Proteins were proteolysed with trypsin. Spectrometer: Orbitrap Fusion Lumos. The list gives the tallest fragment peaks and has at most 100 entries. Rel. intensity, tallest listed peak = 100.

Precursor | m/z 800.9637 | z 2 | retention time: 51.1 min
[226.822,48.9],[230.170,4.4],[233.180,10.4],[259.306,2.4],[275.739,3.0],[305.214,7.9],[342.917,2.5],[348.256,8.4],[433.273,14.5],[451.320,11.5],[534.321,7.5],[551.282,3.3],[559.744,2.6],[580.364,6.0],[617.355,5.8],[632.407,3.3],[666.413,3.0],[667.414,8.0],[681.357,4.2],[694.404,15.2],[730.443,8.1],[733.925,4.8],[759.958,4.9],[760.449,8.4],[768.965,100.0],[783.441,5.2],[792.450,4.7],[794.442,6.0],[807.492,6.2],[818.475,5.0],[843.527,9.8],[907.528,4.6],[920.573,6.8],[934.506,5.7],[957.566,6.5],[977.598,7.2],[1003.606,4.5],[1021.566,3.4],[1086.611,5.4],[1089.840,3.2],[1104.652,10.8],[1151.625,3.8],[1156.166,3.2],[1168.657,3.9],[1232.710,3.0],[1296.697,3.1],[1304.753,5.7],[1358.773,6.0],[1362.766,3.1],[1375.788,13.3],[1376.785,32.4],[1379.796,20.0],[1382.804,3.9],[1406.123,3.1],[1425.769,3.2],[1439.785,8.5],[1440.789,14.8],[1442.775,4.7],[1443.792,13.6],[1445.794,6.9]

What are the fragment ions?
* 451.320 = y1
* 580.364 = y2
* 694.404 = y3
* 807.492 = y4
* 920.573 = y5
* 1168.657 = y7
* 433.273 = b1
* 534.321 = b2
* 681.357 = b3
* 794.442 = b4
* 907.528 = b5
* 1021.566 = b6
* 1003.606 = y6-CH4SO
* 1104.652 = y7-CH4SO
* 1151.625 = y7-NH3
* 617.355 = b3-CH4SO
* 730.443 = b4-CH4SO
* 843.527 = b5-CH4SO
* 957.566 = b6-CH4SO
* 1086.611 = b7-CH4SO
* 768.965 = prec-CH4SO++
* 792.450 = prec-NH3++
* 305.214 = intact tag

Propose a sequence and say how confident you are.
- [+304.2071]-QTM[+15.9949]LINEK[+304.2071] (confidence 0.99)

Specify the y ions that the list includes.
y1, y2, y3, y4, y5 and y7.